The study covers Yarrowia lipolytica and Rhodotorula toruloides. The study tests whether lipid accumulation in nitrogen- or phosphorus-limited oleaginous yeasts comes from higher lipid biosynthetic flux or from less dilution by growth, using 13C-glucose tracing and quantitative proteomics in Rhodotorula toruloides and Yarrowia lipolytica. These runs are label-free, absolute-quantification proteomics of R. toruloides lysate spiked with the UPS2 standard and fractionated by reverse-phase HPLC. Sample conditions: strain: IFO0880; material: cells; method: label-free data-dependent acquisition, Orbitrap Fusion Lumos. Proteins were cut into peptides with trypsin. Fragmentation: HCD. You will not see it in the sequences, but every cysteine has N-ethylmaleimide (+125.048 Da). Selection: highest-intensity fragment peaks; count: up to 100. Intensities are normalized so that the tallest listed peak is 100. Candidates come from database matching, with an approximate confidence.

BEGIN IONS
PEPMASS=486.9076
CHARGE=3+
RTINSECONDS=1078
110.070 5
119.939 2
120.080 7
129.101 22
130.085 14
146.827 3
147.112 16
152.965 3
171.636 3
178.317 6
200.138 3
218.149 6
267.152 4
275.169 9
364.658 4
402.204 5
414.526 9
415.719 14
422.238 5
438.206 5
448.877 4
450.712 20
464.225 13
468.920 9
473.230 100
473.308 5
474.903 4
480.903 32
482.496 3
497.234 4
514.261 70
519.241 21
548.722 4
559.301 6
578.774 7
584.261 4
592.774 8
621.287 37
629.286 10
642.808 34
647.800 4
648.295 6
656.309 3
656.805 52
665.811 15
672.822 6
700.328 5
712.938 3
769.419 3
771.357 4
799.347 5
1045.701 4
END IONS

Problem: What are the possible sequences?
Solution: RELDDRDHFGAK [near certain]

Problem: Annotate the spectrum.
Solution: 473.230 -> y8(2+) | 514.261 -> b4 | 656.805 -> b11(2+) | 621.287 -> b10(2+) | 642.808 -> y11-18(2+) | 480.903 -> precursor-18(3+) | 129.101 -> y1-18 | 519.241 -> b8(2+) | 450.712 -> b7(2+) | 147.112 -> y1 | 415.719 -> y7(2+) | 130.085 -> y1-17 | 464.225 -> y8-18(2+) | 629.286 -> b5 | 275.169 -> y3 | 592.774 -> b9(2+) | 578.774 -> y10-17(2+) | 120.080 -> imm F | 648.295 -> b11-17(2+) | 559.301 -> y5 | 218.149 -> y2 | 110.070 -> imm H | 422.238 -> y4 | 647.800 -> b11-18(2+) | 497.234 -> b4-17 | 584.261 -> b9-17(2+) | 656.309 -> y6-18 | 200.138 -> y2-18

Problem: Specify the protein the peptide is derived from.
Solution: DNA-directed RNA polymerase subunit beta (RHTO0S_08e08746g, A0A061BAM6, Rhodotorula toruloides), residues 418 to 429; it is shared, with other genes numbering 2.

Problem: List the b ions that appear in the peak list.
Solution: b4, b5, b7, b8, b9, b10 and b11.

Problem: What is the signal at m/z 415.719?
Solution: The ion y7(2+) accounts for m/z 415.719: the last 7 residues (RDHFGAK), charge 2+.

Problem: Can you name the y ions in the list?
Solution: y1, y2, y3, y4, y5, y7 and y8.